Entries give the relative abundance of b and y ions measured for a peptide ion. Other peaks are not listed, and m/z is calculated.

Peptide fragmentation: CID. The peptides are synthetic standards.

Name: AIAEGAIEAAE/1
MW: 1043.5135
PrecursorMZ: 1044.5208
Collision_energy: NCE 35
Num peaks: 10
442.230 2 b5
513.267 12 b6
532.261 2 y5
626.351 18 b7
660.320 2 y7
755.393 28 b8
789.362 7 y8
826.430 73 b9
860.400 9 y9
897.468 100 b10

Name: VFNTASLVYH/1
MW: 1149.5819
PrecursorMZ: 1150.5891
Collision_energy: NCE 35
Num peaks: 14
361.187 5 b3
418.208 23 y3
462.235 5 b4
531.293 18 y4
533.272 11 b5
618.325 30 y5
620.304 5 b6
689.362 18 y6
733.388 43 b7
790.409 23 y7
832.456 91 b8
904.452 32 y8
995.520 100 b9
1051.521 7 y9

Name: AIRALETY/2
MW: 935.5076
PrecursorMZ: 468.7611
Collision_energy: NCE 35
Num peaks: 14
182.081 64 y1
185.128 5 b2
283.129 57 y2
327.700 1 b6++
341.230 13 b3
376.701 2 y6++
378.224 25 b7++
412.171 26 y3
433.243 2 y7++
525.255 41 y4
596.293 15 y5
654.393 71 b6
752.394 15 y6
755.441 100 b7